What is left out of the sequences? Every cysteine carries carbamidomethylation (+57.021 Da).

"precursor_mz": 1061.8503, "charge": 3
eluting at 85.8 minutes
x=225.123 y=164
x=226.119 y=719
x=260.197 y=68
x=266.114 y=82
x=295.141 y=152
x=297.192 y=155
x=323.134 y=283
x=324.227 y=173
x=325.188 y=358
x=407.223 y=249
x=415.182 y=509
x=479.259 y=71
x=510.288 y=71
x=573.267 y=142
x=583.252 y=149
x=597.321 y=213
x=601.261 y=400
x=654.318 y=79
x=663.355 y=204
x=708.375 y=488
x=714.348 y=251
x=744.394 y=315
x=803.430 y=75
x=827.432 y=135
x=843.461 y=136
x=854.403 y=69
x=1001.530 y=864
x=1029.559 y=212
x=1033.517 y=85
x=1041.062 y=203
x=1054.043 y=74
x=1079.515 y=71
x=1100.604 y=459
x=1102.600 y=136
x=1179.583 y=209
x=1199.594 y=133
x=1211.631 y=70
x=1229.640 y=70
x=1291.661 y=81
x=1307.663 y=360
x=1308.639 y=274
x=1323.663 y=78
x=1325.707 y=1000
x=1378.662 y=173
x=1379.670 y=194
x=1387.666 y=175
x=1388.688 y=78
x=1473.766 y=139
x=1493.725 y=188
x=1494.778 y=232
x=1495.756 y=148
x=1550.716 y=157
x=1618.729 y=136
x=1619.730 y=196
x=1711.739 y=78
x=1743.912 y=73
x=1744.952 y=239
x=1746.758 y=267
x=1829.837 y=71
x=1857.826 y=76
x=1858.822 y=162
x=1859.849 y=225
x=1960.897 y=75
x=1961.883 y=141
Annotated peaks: no ion series assigned
Candidates: no confident match
Neutral mass: 3182.529 Da

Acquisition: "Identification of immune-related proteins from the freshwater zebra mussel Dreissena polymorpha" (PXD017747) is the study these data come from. Origin (species): Dreissena polymorpha. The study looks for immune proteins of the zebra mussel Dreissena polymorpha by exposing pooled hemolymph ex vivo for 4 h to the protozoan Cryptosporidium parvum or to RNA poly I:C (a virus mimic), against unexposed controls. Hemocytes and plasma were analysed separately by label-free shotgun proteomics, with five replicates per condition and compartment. Protease used: trypsin. MS used: Q Exactive HF.